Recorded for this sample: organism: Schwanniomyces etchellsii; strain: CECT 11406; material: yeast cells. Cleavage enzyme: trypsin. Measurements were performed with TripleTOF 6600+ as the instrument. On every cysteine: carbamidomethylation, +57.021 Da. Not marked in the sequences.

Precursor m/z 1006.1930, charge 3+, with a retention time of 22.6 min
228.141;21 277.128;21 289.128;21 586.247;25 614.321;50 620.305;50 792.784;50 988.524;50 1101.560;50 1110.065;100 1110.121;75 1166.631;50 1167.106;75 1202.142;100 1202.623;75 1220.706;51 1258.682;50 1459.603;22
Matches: {"ADSLNIAIQDGPESGQSIPHLHTHLIPR": "60%"}
Neutral mass: 3015.557 Da
Identified fragments: internal PESGQS = 586.247; b6 = 614.321; y18++ = 988.524; y20-NH3++ = 1101.560; y20++ = 1110.065; y21++ = 1166.631; y22++ = 1202.142; y10 = 1220.706; y23++ = 1258.682